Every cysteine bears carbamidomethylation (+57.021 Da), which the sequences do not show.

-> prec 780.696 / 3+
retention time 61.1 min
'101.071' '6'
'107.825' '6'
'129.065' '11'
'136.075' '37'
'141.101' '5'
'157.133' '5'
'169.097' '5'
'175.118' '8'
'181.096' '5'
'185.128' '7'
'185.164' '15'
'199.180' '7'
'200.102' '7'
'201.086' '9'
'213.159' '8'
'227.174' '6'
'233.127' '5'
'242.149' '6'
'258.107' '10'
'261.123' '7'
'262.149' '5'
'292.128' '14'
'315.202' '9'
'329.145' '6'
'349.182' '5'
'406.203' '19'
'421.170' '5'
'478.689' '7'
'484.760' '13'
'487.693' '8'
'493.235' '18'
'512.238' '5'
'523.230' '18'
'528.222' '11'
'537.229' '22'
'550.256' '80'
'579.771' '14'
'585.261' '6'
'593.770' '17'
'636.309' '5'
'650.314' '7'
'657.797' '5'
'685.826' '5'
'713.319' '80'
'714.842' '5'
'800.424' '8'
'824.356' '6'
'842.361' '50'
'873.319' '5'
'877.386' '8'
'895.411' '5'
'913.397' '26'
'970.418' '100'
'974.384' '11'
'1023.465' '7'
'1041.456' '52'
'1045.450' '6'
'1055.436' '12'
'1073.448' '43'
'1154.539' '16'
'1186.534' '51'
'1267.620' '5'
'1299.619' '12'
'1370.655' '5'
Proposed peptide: YQEEGHETVILAGAEYGSGSSR
Confidence: 99%
Not ruled out: none
Modified residues: none; Molecular formula: C99H150N28O38; Calculated mass: 2339.0666 Da; Explained intensity: 86%; Cleavages seen: 16 of 21; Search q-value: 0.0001; Protein match: aconitate hydratase (AXG93_1409s1050, A0A176WHX0); Position in protein: 998-1019; Protein's organism: Marchantia polymorpha; Measured neutral mass: 2339.066 Da; Order not fixed by the main ion series: Y1-Q2, E4-T8
Identified fragments:
'101.071' '6' imm Q
'107.825' '6' ?
'129.065' '11' internal AG
'136.075' '37' imm Y
'141.101' '5' ?
'157.133' '5' internal LA-CO
'169.097' '5' ?
'175.118' '8' y(1)
'181.096' '5' ?
'185.128' '7' internal LA
'185.164' '15' internal VI-CO
'199.180' '7' internal IL-CO
'200.102' '7' internal AGA
'201.086' '9' internal AE
'213.159' '8' internal VI
'227.174' '6' internal IL
'233.127' '5' ?
'242.149' '6' internal LAG
'258.107' '10' internal QE
'261.123' '7' ?
'262.149' '5' y(2)
'292.128' '14' b(2)
'315.202' '9' ?
'329.145' '6' internal AGAE
'349.182' '5' y(3)
'406.203' '19' y(4)
'421.170' '5' b(3)
'478.689' '7' b(8)-H2O(2+)
'484.760' '13' ?
'487.693' '8' b(8)(2+)
'493.235' '18' y(5)
'512.238' '5' ?
'523.230' '18' ?
'528.222' '11' b(9)-H2O(2+)
'537.229' '22' b(9)(2+)
'550.256' '80' y(6)
'579.771' '14' ?
'585.261' '6' b(10)-NH3(2+)
'593.770' '17' b(10)(2+)
'636.309' '5' ?
'650.314' '7' b(11)(2+)
'657.797' '5' ?
'685.826' '5' b(12)(2+)
'713.319' '80' y(7)
'714.842' '5' ?
'800.424' '8' ?
'824.356' '6' y(8)-H2O
'842.361' '50' y(8)
'873.319' '5' ?
'877.386' '8' ?
'895.411' '5' ?
'913.397' '26' y(9)
'970.418' '100' y(10)
'974.384' '11' b(8)
'1023.465' '7' ?
'1041.456' '52' y(11)
'1045.450' '6' a(9)
'1055.436' '12' b(9)-H2O
'1073.448' '43' b(9)
'1154.539' '16' y(12)
'1186.534' '51' b(10)
'1267.620' '5' y(13)
'1299.619' '12' b(11)
'1370.655' '5' b(12)

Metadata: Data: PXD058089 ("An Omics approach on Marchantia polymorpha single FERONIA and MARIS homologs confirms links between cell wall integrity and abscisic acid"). In terms of species, the sample is from Marchantia polymorpha. Recorded for this sample: run type: fraction series; material: thallus with rhizoids; pooled conditions: Tak-1, Tak-2, Mpfer-1, Mpmri-1; extract: strong cation exchange fractionation; fraction: SCX fraction 7. Proteins were digested with trypsin. Measured on Q Exactive Plus (HCD).